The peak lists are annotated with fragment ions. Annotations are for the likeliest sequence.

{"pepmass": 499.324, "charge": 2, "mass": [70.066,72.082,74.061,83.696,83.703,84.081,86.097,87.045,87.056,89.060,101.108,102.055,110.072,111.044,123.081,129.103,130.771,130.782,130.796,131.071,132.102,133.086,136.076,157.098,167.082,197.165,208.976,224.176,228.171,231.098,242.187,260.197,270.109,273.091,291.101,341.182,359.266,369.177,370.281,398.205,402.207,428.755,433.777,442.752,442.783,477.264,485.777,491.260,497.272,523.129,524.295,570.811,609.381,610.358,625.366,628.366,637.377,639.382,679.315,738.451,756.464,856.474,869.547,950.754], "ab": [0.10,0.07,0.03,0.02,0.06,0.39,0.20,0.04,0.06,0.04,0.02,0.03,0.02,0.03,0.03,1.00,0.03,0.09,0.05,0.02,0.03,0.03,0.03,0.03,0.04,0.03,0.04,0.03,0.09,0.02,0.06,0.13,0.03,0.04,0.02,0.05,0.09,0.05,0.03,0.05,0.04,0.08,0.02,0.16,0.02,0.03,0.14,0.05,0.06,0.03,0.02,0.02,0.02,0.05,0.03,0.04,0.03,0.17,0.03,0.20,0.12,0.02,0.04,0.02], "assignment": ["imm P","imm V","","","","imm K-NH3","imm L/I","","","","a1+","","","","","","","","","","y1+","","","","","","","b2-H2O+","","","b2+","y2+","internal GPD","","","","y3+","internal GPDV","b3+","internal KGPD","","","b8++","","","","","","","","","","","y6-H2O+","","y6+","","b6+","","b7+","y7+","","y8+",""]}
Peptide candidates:
1. KLKGPDVKL, 99%
PTMs: none
Chemical formula: C46H84N12O12
Calculated mass: 996.6332 Da
Intensity explained: 41%
Source protein: Neuroblast differentiation-associated protein AHNAK (AHNAK, Q09666)
Position in protein: 679-687
Protein's organism: Homo sapiens
Order taken from the database: G4-D6

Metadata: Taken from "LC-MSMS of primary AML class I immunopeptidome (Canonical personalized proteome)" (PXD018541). Taxon: Homo sapiens. Recorded for this sample: material: leukemic blasts; clinical group: acute myeloid leukemia; extract: MHC class I peptides. Prep note: protease digestion skipped. The experiment used Q Exactive HF as its mass spectrometer.